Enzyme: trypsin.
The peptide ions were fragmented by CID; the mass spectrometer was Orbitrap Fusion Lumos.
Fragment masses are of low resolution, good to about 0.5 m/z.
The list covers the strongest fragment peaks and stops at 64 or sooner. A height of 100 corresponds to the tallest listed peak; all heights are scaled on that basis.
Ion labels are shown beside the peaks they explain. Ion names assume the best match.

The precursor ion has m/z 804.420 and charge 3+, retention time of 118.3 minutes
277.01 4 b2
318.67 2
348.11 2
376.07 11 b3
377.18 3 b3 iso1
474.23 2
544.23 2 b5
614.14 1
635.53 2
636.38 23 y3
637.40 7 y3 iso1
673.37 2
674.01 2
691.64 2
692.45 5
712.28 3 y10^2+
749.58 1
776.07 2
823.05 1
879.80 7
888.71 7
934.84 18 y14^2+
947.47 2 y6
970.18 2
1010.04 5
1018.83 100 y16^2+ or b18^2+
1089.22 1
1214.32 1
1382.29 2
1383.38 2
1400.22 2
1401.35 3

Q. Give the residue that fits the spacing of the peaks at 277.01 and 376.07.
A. The gap equals 99.06 and corresponds to valine (V), which has a residue mass of 99.07.

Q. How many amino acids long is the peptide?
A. 19 residues in total.

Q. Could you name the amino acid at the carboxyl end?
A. Residue: lysine (K).

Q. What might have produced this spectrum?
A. {"(+42.01)-AYVPAPGYQPTYNPTLPYK(+229.16)": 0.99}